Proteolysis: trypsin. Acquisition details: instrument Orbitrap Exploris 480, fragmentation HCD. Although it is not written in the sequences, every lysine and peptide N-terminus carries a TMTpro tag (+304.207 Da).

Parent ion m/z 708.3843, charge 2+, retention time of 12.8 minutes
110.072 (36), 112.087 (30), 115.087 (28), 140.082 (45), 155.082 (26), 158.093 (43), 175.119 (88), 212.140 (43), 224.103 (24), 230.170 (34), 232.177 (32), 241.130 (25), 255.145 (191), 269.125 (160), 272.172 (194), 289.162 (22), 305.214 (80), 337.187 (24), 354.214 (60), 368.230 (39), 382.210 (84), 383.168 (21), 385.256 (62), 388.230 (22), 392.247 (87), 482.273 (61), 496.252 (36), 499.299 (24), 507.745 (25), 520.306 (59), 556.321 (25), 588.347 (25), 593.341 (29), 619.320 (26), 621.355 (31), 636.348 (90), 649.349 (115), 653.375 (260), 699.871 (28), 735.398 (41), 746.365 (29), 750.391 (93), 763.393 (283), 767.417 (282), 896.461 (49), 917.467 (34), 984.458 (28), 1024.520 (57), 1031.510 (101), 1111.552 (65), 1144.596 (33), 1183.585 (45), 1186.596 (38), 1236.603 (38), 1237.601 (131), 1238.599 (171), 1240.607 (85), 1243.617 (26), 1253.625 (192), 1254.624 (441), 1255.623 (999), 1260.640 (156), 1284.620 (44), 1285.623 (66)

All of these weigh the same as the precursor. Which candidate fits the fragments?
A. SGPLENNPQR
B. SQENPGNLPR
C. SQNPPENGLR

Final answer: B, SQENPGNLPR. b and y ions matched in the spectrum: 3 for A, 16 for B and 5 for C.

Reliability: secure, 99%
Explained peaks:
* 112.087 = imm. R-17
* 155.082 = int(PG)
* 158.093 = y1-17
* 175.119 = y1
* 255.145 = y2-17
* 269.125 = int(NPG)
* 272.172 = y2
* 305.214 = cleaved tag
* 368.230 = y3-17
* 382.210 = int(PGNL)
* 383.168 = int(NPGN)
* 385.256 = y3
* 392.247 = b1
* 482.273 = y4-17
* 499.299 = y4
* 520.306 = b2
* 556.321 = y5
* 621.355 = a3
* 636.348 = y6-17
* 649.349 = b3
* 653.375 = y6
* 699.871 = precursor-17^2
* 735.398 = a4
* 746.365 = b4-17
* 750.391 = y7-17
* 763.393 = b4
* 767.417 = y7
* 896.461 = y8
* 917.467 = b6
* 1024.520 = y9
* 1031.510 = b7
* 1144.596 = b8